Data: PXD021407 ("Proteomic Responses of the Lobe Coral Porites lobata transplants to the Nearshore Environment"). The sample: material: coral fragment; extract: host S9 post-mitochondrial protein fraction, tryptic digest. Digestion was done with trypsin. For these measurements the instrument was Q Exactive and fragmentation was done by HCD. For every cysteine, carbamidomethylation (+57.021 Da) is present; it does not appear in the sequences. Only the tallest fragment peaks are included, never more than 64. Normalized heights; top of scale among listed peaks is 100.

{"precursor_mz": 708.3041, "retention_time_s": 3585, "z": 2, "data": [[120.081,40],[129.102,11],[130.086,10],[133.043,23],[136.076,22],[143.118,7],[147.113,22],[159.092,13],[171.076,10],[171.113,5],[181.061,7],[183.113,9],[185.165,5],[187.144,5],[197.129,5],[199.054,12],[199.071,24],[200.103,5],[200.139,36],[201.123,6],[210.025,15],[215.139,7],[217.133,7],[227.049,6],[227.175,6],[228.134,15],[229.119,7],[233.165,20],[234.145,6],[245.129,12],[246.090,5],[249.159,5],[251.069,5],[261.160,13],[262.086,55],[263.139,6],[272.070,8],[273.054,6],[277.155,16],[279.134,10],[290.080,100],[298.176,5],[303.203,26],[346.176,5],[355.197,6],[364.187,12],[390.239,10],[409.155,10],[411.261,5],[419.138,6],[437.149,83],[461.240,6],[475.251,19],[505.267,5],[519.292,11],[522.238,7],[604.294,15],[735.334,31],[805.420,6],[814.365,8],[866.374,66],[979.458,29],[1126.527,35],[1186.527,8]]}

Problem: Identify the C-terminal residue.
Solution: Lysine [K].

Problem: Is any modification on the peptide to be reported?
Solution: No reportable modification.

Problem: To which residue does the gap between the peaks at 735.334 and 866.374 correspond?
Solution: Measured gap 131.040 versus residue mass 131.040: a match to methionine (M).

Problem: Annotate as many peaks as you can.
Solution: 147.113 (y(1) +K), 303.203 (y(3) +GV), 475.251 (y(5) +GD), 604.294 (y(6) +E), 735.334 (y(7) +M), 866.374 (y(8) +M), 979.458 (y(9) +I), 1126.527 (y(10) +F), 290.080 (b(2) +CE), 437.149 (b(3) +F), 129.102 (y(1)-H2O), 130.086 (y(1)-NH3), 272.070 (b(2)-H2O), 419.138 (b(3)-H2O), 133.043 (a(1)), 262.086 (a(2)), 409.155 (a(3)), 233.165 (FI-CO internal), 261.160 (FI internal), 120.081 (imm F)

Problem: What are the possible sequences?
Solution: CEFIMMEGDGVK
Estimated confidence: near certain, 99%

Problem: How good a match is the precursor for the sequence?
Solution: Calc. m/z 708.3038, error +0.4 ppm.

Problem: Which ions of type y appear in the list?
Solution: y1, y3, y5, y6, y7, y8, y9 and y10.